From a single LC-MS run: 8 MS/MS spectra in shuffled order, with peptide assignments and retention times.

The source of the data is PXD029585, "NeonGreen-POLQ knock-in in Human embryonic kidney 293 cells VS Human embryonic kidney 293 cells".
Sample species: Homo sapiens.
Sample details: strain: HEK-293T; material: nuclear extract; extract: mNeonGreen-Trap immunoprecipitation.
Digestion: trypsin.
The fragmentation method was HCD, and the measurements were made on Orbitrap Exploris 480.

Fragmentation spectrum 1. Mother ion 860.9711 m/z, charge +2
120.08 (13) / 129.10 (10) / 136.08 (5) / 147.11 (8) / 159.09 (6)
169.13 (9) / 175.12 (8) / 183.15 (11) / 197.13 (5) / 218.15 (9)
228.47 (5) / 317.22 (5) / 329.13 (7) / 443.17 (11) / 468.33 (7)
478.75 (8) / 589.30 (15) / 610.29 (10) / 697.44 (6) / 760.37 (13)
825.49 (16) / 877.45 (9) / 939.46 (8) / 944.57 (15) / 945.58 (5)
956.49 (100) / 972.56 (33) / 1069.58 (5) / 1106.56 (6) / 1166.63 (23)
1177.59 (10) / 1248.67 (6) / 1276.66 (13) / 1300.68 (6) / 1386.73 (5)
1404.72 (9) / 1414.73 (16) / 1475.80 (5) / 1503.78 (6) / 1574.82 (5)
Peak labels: [(147.11, "y1"), (218.15, "y2"), (317.22, "y3"), (610.29, "b5"), (877.45, "b8"), (1106.56, "b10"), (1177.59, "b11"), (589.30, "b11²⁺"), (1276.66, "b12"), (1404.72, "b13"), (1503.78, "b14"), (1574.82, "b15"), (129.10, "y1-H2O"), (1248.67, "a12"), (1475.80, "a14")]
Call: (pyro)-QQDRVPGLTQAVQVAK
Confidence: 0.99
Other possibilities: none found
Probably mixed in: RVLVTQQFPCQNPLPVNSGQAQR (3+), giving y1 175.12, b4 468.33, b6 697.44, y7 760.37, b7 825.49, y9 956.49, b8 972.56, y11 1166.63, b11 1300.68, b12 1414.73
Elution time: 58.2 minutes

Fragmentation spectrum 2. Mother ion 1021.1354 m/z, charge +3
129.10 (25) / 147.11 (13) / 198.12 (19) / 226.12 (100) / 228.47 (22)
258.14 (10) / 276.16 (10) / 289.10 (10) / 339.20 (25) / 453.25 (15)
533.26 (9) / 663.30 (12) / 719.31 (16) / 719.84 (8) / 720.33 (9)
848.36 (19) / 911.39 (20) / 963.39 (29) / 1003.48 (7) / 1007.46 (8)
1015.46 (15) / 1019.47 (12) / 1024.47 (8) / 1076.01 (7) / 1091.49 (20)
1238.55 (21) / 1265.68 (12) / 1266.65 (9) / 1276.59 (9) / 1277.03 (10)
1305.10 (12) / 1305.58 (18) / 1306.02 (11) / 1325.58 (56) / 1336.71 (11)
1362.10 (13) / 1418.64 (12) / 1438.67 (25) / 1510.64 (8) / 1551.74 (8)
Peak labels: [(147.11, "y1"), (276.16, "y2"), (533.26, "y4"), (848.36, "y7"), (963.39, "y8"), (1091.49, "y9"), (1238.55, "y10"), (1325.58, "y11"), (663.30, "y11²⁺"), (1438.67, "y12"), (719.84, "y12²⁺"), (1551.74, "y13"), (1019.47, "y18²⁺"), (1076.01, "y19²⁺"), (1362.10, "y26²⁺"), (1418.64, "y27²⁺"), (226.12, "b2"), (339.20, "b3"), (453.25, "b4"), (911.39, "b10"), (1024.47, "b11"), (1510.64, "b16"), (129.10, "y1-H2O"), (258.14, "y2-H2O"), (198.12, "a2"), (1015.46, "parent-NH3³⁺")]
Call: PQLNGGGGDDLGANDELISFKDEGEQEEK
Confidence: 0.99
Other possibilities: none found
Elution time: 62.5 minutes

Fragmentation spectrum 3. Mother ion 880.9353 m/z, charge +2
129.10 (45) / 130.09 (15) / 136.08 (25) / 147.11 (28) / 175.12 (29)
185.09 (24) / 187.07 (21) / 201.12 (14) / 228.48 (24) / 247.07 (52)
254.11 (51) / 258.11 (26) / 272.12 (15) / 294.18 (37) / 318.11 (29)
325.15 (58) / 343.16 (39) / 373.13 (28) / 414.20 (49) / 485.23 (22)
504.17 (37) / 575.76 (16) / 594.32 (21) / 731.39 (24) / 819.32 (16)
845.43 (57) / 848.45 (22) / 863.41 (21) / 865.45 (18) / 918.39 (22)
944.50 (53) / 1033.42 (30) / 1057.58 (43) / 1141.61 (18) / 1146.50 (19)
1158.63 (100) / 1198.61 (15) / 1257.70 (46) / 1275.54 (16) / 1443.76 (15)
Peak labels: [(147.11, "y1"), (294.18, "y2"), (594.32, "y5"), (731.39, "y6"), (845.43, "y7"), (944.50, "y8"), (1057.58, "y9"), (1158.63, "y10"), (1257.70, "y11"), (1443.76, "y13"), (247.07, "b2"), (318.11, "b3"), (504.17, "b5"), (129.10, "y1-H2O"), (130.09, "y1-NH3"), (1141.61, "y10-NH3"), (575.76, "b11-NH3²⁺"), (187.07, "DA internal"), (201.12, "VT internal"), (258.11, "AGE internal"), (373.13, "DAGE internal")]
Call: MDAGEVTLVNHNSVFK
Confidence: 0.99
Other possibilities: none found
Elution time: 54.9 minutes

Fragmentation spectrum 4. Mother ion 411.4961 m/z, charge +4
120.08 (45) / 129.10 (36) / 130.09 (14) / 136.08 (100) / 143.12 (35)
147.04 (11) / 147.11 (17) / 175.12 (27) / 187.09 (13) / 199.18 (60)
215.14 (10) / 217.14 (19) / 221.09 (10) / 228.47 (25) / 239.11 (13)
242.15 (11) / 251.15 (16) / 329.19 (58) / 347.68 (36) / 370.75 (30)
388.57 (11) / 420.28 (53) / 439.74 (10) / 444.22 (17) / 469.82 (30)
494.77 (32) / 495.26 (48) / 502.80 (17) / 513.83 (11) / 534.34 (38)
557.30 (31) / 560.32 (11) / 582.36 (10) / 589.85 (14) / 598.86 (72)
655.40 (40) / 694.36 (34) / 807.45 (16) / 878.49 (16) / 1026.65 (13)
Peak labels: [(175.12, "y1"), (370.75, "y6²⁺"), (420.28, "y7²⁺"), (469.82, "y8²⁺"), (534.34, "y9²⁺"), (598.86, "y10²⁺"), (655.40, "y11²⁺"), (221.09, "b2"), (589.85, "y10-H2O²⁺"), (136.08, "immonium Y")]
Call: YGIIEEVVIKRPAR
Confidence: 0.99
Other possibilities: none found
Probably mixed in: LLQALHIDGPR (3+), giving y3 329.19, y4 444.22, y5 557.30, y6 694.36, y7 807.45, y8 878.49
Elution time: 49.6 minutes

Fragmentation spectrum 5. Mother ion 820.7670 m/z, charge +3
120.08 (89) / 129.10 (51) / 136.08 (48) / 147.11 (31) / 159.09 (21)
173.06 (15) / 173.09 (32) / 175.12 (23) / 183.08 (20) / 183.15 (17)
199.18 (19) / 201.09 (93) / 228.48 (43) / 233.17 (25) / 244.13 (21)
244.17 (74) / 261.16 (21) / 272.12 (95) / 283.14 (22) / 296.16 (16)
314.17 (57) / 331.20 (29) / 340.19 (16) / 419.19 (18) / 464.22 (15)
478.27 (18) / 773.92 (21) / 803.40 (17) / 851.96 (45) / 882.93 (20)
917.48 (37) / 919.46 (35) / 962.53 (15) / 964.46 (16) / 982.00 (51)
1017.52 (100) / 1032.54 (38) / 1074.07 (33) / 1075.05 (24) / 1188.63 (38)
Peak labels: [(147.11, "y1"), (244.17, "y2"), (331.20, "y3"), (478.27, "y4"), (962.53, "y10"), (773.92, "y15²⁺"), (851.96, "y17²⁺"), (917.48, "y18²⁺"), (982.00, "y19²⁺"), (1017.52, "y20²⁺"), (1074.07, "y21²⁺"), (201.09, "b2"), (314.17, "b3"), (129.10, "y1-H2O"), (183.08, "b2-H2O"), (296.16, "b3-H2O"), (173.09, "a2"), (120.08, "immonium F")]
Call: EALLAEMGVAIREDGGTLGVFSPK
Confidence: 0.99
Other possibilities: none found
Probably mixed in: DGVFLYFEDNAGVIVNNKGEMK (3+), giving b2 173.06, b3 272.12, b4 419.19, y4 464.22, y8 919.46
Elution time: 89.9 minutes

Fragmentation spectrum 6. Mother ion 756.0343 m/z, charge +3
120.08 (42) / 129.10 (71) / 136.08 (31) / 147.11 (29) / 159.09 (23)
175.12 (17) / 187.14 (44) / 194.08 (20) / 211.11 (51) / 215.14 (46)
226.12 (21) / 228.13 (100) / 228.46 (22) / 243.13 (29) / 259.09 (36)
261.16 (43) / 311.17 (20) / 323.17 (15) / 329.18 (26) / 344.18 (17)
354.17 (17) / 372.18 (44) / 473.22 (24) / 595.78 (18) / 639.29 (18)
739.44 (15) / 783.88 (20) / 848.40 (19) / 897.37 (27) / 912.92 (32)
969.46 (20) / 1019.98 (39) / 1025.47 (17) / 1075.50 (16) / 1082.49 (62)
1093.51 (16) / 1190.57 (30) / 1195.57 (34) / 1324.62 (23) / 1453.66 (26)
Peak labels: [(147.11, "y1"), (261.16, "y2"), (639.29, "y5"), (897.37, "y7"), (1025.47, "y8"), (1082.49, "y9"), (1195.57, "y10"), (1324.62, "y11"), (1453.66, "y12"), (783.88, "y13²⁺"), (848.40, "y14²⁺"), (912.92, "y15²⁺"), (969.46, "y16²⁺"), (1019.98, "y17²⁺"), (228.13, "b2"), (329.18, "b3"), (129.10, "y1-H2O"), (1075.50, "y18-NH3²⁺"), (211.11, "b2-NH3"), (311.17, "b3-H2O"), (187.14, "TL-CO internal"), (215.14, "TL internal"), (243.13, "LE internal"), (259.09, "EE internal"), (344.18, "TLE internal"), (354.17, "LEE-H2O internal"), (372.18, "LEE internal"), (473.22, "TLEE internal"), (120.08, "immonium F")]
Call: VQTLEELEELGKEECFQNK
Confidence: 0.99
Other possibilities: none found
Elution time: 75.8 minutes

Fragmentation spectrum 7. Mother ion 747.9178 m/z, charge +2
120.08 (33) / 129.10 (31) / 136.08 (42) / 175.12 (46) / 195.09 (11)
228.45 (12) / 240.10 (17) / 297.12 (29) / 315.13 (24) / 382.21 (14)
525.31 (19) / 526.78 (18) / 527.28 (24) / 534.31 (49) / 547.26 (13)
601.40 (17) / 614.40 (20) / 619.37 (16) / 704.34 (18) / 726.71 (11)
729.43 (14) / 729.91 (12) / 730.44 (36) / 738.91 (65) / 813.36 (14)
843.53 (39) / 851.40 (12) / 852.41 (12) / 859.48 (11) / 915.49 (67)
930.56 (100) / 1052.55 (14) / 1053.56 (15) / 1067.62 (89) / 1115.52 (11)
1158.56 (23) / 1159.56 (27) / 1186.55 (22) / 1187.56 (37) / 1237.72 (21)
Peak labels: [(175.12, "y1"), (601.40, "y5"), (730.44, "y6"), (843.53, "y7"), (930.56, "y8"), (1067.62, "y9"), (534.31, "y9²⁺"), (1237.72, "y11"), (619.37, "y11²⁺"), (315.13, "b3"), (525.31, "y9-H2O²⁺"), (240.10, "b2-H2O"), (297.12, "b3-H2O"), (547.26, "b5-H2O"), (738.91, "parent-H2O²⁺")]
Call: EQGIHSLEVLITR
Confidence: 0.99
Other possibilities: none found
Probably mixed in: LFDRGDFYTAHGEDALLAAR (3+), giving y6 614.40, b6 704.34, b7 851.40, y9 915.49, y10 1052.55, b9 1115.52, b10 1186.55
Elution time: 62.7 minutes

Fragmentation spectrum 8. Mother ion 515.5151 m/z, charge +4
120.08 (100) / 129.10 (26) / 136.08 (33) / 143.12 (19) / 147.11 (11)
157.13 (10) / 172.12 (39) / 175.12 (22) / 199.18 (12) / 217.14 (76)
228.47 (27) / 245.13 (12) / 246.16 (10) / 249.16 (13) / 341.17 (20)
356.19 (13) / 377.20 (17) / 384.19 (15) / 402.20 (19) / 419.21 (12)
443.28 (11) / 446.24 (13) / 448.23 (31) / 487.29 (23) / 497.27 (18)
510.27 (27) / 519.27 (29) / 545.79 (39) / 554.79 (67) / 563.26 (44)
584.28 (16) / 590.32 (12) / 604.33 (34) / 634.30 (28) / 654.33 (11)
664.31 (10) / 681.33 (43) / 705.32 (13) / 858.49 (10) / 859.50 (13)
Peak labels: [(175.12, "y1"), (246.16, "y2"), (377.20, "y3"), (448.23, "y4"), (563.26, "y5"), (634.30, "y6"), (419.21, "b7²⁺"), (519.27, "b9²⁺"), (554.79, "b10²⁺"), (604.33, "b11²⁺"), (510.27, "b9-H2O²⁺"), (545.79, "b10-H2O²⁺"), (120.08, "immonium F")]
Call: VVDTRHEVTAVFAADAMAR
Confidence: 0.99
Other possibilities: none found
Elution time: 55.3 minutes